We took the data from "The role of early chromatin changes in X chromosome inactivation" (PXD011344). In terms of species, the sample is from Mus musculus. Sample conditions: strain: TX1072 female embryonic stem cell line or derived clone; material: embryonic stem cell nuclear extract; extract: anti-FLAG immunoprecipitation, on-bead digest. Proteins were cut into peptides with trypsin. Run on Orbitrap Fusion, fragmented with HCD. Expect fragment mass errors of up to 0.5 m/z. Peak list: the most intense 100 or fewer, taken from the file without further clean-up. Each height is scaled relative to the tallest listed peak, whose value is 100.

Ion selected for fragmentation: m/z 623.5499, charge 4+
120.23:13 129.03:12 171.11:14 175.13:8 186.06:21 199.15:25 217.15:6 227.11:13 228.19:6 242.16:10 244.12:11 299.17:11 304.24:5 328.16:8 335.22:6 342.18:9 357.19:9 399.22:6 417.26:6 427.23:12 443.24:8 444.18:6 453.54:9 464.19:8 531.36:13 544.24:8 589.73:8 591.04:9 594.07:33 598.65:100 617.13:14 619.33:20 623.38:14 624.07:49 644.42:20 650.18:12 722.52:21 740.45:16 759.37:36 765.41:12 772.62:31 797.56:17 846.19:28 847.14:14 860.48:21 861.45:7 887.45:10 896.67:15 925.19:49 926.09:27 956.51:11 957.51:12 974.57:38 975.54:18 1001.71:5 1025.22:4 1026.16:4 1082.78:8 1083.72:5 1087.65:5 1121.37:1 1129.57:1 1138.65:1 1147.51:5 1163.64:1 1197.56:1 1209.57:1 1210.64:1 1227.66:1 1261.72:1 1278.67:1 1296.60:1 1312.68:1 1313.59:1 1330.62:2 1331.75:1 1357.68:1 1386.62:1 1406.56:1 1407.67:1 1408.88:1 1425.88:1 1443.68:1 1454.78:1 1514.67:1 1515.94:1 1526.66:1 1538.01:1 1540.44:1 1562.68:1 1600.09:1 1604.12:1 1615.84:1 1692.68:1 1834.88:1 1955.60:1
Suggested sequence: TPEDTVGTFADRWKFFEETSK
Assignment confidence: confident
Molecular formula: C113H163N27O37; Calculated monoisotopic mass: 2490.1703 Da; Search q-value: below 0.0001; Taxon: Mus musculus
Peak identities: 120.23 F immonium, 129.03 y1-H2O, 171.11 a2, 199.15 b2, 217.15 y2-NH3, 328.16 b3, 335.22 y3, 443.24 b4, 453.54 y10^3, 464.19 y4, 544.24 b5, 617.13 y15^3, 619.33 p-H2O^4, 650.18 y16^3, 740.45 y6, 765.41 y19^3, 772.62 y12^2, 797.56 y20^3, 846.19 y13^2, 887.45 y7, 896.67 y14^2, 925.19 y15^2, 974.57 y16^2, 1025.22 y17^2, 1082.78 y18^2, 1147.51 y19^2, 1357.68 y10